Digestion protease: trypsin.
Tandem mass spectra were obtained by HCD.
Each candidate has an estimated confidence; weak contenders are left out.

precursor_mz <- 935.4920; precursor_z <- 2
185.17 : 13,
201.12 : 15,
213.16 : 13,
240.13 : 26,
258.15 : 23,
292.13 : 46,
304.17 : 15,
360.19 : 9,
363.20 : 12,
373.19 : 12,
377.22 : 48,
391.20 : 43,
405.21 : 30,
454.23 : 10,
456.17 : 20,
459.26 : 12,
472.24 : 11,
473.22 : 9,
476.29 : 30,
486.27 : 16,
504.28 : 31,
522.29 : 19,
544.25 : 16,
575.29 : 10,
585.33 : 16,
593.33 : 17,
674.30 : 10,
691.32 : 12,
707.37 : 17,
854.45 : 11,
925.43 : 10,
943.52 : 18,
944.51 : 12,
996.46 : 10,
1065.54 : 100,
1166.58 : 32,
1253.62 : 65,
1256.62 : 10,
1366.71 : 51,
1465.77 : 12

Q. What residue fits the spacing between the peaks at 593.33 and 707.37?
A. A residue mass of 114.04, that of asparagine (N), matches the observed gap of 114.04.

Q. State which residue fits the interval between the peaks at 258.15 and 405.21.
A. The distance between the peaks is 147.06, which fits the residue mass of phenylalanine (F), 147.07.

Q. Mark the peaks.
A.
int(VL-CO) 185.17
b2 201.12
int(VL) 213.16
b3-H2O 240.13
b3 258.15
int(SGF) 292.13
int(GFV) 304.17
a4 377.22
int(SGFV) 391.20
b4 405.21
int(PNFN) 473.22
a5 476.29
b5-H2O 486.27
b5 504.28
y4 522.29
int(PNFNA) 544.25
y10-NH3²⁺ 575.29
y5 593.33
int(PNFNAF) 691.32
y6 707.37
y7 854.45
y9 1065.54
y10 1166.58
y11 1253.62
y12 1366.71
y13 1465.77

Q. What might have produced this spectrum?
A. LSGFVLSTPNFNAFVEK
Reliability: 0.99

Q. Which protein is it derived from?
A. Uncharacterized protein (B9G79_08630, A0A1Z3N860, Bdellovibrio bacteriovorus), residues 115 to 131.